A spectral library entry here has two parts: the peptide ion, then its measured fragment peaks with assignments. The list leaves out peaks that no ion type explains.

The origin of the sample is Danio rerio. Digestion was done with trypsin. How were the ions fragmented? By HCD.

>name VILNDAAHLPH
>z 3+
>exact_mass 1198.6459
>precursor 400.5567
156.0771/50% [y1]
185.1653/100% [a2]
213.1602/17% [b2]
235.1194/21% [y2-H2O]
252.1403/7% [y4^2]
253.1301/58% [y2]
280.1407/7% [int. AAH]
287.6598/3% [y5^2]
301.1147/6% [int. NDA]
322.1881/7% [int. AHL]
323.1763/7% [y6^2]
343.1620/11% [int. LND]
366.2139/11% [y3]
372.1511/3% [int. NDAA]
380.6914/7% [y7^2]
393.2247/8% [int. AAHL]
395.1681/15% [int. DAAH]
429.1996/8% [y8-NH3^2]
437.7125/22% [y8^2]
485.7412/5% [y9-NH3^2]
494.2548/16% [y9^2]
503.2731/10% [y4]
574.3100/9% [y5]
645.3486/9% [y6]
760.3755/15% [y7]
874.4180/15% [y8]
P(correct): 0.99

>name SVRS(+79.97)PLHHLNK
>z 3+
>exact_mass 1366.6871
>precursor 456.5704
147.1132/62% [y1]
159.1132/61% [a2]
187.1086/6% [b2]
223.1556/28% [int. LH-CO]
243.1459/7% [y2-H2O]
244.1298/9% [y2-NH3]
247.1320/6% [int. HH-CO]
251.1508/49% [int. LH]
255.1462/17% [b5-H3PO4^2]
256.1535/31% [y4^2]
261.1565/38% [y2]
275.1258/28% [int. HH]
324.6834/48% [y5^2]
343.2101/14% [b3]
365.1934/16% [int. HLN]
374.2397/21% [y3]
380.2175/8% [b7-H3PO4^2]
388.2103/11% [int. LHH]
412.2316/100% [b4-H3PO4]
423.9115/73% [p-H3PO4^3]
429.2066/8% [b7^2]
429.7500/20% [y7^2]
448.7470/29% [b8-H3PO4^2]
450.5666/8% [p-H2O^3]
450.8965/17% [p-NH3^3]
497.7354/39% [b8^2]
509.2829/21% [b5-H3PO4]
510.2078/35% [b4]
511.3006/56% [y4]
554.2802/12% [b9^2]
562.3098/30% [b10-H3PO4^2]
611.3008/15% [b10^2]
622.3699/39% [b6-H3PO4]
648.3588/35% [y5]
692.3504/32% [a6]
720.3455/32% [b6]
759.4274/59% [b7-H3PO4]
829.4108/12% [a7]
857.4047/45% [b7]
P(correct): 0.98

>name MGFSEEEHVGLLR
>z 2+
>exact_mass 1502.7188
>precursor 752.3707
158.0927/3% [y1-NH3]
161.0747/7% [a2]
175.1193/34% [y1]
177.1027/12% [int. GF-CO]
189.0697/35% [b2]
189.0859/4% [int. SE-CO]
199.0717/4% [int. SE-H2O]
205.0976/8% [int. GF]
207.1132/6% [int. FS-CO]
217.0825/9% [int. SE]
217.0977/4% [int. FS-H2O]
231.0979/3% [int. EE-CO]
235.1082/8% [int. FS]
237.1348/3% [int. HV]
259.0933/5% [int. EE]
267.1092/2% [int. EH]
271.1772/3% [y2-NH3]
274.1194/6% [int. GFS-H2O]
288.2036/14% [y2]
292.1299/10% [int. GFS]
308.1432/4% [a3]
336.1382/22% [b3]
347.7222/8% [y6^2]
395.1742/3% [a4]
401.2878/8% [y3]
403.2365/2% [y7-H2O^2]
405.1611/7% [b4-H2O]
412.2433/4% [y7^2]
421.1730/3% [int. GFSE]
423.1704/7% [b4]
458.3094/83% [y4]
467.7597/5% [y8-H2O^2]
476.7654/5% [y8^2]
524.2191/2% [a5]
532.2810/9% [y9-H2O^2]
534.2012/5% [b5-H2O]
541.2870/9% [y9^2]
552.2109/3% [b5]
557.3780/50% [y5]
575.7974/9% [y10-H2O^2]
584.8025/50% [y10^2]
649.3283/6% [y11-H2O^2]
658.3372/30% [y11^2]
663.2424/4% [b6-H2O]
677.4090/4% [y6-NH3]
677.8424/9% [y12-H2O^2]
681.2563/3% [b6]
686.8478/41% [y12^2]
694.4373/74% [y6]
743.3627/12% [p-H2O^2]
792.2888/3% [b7-H2O]
805.4683/5% [y7-H2O]
810.2976/4% [b7]
823.4800/62% [y7]
919.3623/12% [a8]
929.3472/4% [b8-H2O]
934.5126/8% [y8-H2O]
935.5036/4% [y8-NH3]
947.3578/19% [b8]
952.5228/78% [y8]
1018.4298/6% [a9]
1046.4236/10% [b9]
1063.5559/10% [y9-H2O]
1081.5660/54% [y9]
1103.4426/5% [b10]
1150.5873/12% [y10-H2O]
1168.5980/100% [y10]
1188.5399/2% [a11]
1216.5288/6% [b11]
1315.6675/14% [y11]
1329.6254/4% [b12]
1354.6854/2% [y12-H2O]
1372.6879/28% [y12]
P(correct): 0.99